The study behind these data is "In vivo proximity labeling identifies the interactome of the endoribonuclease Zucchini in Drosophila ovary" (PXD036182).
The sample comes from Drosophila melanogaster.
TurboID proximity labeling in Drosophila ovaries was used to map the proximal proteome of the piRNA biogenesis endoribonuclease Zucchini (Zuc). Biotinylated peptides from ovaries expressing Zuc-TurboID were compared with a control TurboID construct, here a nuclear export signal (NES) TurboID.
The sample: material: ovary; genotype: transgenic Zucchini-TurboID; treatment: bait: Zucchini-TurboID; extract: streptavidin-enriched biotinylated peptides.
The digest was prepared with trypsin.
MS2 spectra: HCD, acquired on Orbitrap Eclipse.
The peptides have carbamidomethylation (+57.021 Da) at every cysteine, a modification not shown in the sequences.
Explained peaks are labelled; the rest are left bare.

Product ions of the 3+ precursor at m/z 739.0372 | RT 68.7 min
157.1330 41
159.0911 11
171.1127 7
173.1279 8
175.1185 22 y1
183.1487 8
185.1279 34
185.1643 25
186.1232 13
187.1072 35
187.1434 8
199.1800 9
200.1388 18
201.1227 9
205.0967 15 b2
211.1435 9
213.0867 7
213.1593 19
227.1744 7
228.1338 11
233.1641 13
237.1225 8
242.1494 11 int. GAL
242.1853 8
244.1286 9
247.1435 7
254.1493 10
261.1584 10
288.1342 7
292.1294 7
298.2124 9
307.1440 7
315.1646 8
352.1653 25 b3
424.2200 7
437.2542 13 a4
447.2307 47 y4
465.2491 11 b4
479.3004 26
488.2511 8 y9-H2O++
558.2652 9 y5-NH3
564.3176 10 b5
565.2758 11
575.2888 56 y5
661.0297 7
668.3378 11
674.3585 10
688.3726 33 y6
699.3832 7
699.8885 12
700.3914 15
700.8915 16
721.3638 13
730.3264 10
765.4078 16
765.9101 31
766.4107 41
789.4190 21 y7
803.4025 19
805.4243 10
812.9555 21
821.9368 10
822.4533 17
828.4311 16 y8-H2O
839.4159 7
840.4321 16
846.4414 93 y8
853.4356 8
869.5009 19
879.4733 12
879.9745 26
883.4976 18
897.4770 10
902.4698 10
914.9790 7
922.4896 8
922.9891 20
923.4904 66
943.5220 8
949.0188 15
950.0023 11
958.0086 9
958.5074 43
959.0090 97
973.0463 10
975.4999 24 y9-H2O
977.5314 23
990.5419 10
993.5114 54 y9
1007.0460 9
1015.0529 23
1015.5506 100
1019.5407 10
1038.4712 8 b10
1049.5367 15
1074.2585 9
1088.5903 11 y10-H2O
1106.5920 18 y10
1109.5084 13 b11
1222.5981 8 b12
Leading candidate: FGFIVMDGNGALFGTLQGNTR - very high
Chemical formula: C99H151N27O29S | Theoretical neutral mass: 2214.0892 Da | Precursor error: +0.3 ppm | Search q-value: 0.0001 | From protein: Eukaryotic peptide chain release factor subunit 1 (eRF1, Q9VPH7) | Residues: 146-166 | Organism: Drosophila melanogaster